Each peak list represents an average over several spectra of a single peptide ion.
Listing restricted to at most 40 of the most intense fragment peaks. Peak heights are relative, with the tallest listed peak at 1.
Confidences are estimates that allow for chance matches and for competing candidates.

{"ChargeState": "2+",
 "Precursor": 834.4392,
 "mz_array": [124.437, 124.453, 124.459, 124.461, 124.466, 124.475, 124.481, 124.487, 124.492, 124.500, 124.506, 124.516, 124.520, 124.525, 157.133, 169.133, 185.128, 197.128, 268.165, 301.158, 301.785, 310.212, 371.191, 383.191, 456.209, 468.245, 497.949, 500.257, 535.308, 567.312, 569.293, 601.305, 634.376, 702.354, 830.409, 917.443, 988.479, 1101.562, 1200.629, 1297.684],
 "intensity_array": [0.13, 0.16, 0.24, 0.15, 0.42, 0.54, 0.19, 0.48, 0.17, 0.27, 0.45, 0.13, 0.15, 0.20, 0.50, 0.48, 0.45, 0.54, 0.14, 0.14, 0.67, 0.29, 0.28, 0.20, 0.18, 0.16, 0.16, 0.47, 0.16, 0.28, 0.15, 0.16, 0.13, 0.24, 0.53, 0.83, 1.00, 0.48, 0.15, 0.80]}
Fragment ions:
157.133 → a2
169.133 → int. PV-CO
185.128 → b2
197.128 → int. PV
268.165 → int. APV
310.212 → int. PVI
371.191 → b4
383.191 → int. DAPV
468.245 → b5
500.257 → y4
567.312 → b6
601.305 → y5
702.354 → y6
830.409 → y8
917.443 → y9
988.479 → y10
1101.562 → y11
1200.629 → y12
1297.684 → y13
Hits:
* AIDAPVIASGATTPNNR: 0.99
Modified residues: none | Theoretical neutral mass: 1666.8638 Da | Taxon: Escherichia coli

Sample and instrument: In terms of species, the sample is from Escherichia coli. Fragmentation used: HCD.